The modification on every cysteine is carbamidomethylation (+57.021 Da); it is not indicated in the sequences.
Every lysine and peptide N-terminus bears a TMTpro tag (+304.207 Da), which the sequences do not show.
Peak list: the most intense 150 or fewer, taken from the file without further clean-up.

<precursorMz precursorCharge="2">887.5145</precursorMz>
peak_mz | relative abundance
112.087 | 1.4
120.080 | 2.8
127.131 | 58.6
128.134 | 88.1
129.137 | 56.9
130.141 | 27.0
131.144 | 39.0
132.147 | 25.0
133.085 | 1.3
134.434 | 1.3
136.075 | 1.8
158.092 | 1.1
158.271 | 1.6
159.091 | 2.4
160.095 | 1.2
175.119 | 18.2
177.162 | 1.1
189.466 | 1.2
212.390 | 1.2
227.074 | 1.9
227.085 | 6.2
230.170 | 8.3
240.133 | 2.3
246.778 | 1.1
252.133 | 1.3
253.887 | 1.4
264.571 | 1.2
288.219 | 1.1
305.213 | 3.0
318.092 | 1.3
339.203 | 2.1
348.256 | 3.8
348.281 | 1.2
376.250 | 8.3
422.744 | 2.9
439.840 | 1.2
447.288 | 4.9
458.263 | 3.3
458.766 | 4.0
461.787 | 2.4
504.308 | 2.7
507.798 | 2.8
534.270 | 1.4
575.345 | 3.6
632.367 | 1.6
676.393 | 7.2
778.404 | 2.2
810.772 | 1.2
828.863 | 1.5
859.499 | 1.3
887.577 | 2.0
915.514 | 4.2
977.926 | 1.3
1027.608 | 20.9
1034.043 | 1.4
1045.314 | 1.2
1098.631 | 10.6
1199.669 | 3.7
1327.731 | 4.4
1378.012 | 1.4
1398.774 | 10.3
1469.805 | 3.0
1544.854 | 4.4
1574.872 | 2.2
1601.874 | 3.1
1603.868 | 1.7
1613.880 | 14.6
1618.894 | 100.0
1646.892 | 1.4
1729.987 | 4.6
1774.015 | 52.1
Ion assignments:
175.119 → y1 +R
534.270 → y4 +LMD
859.499 → y7 +VLI
1098.631 → y10 +PAA
1199.669 → y11 +T
1327.731 → y13 +GA
1398.774 → y14 +A
376.250 → b1 +A
447.288 → b2 +A
504.308 → b3 +G
575.345 → b4 +A
676.393 → b5 +T
915.514 → b8 +PAA
158.092 → y1-NH3
348.256 → a1
1774.015 → parent
240.133 → internal-PAA
339.203 → internal-PAAV
112.087 → Imm-R-NH3
305.213 → cleaved tag
127.131 → reporter
128.134 → reporter
129.137 → reporter
130.141 → reporter
131.144 → reporter
132.147 → reporter
First choice: AAGATPAAVLILMDR
Estimated confidence: 99%
Mods: only the fixed ones
Error: +0.1 ppm
Matched intensity: 66%
Cleavages seen: 8 of 14
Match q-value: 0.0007
Order taken from the database: P6-A8, V9-I11, L12-D14

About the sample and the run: The proteins had been digested by trypsin. The instrument was Orbitrap Exploris 480. Multiply charged fragments may be listed at their singly charged m/z, since the data were charge-deconvoluted.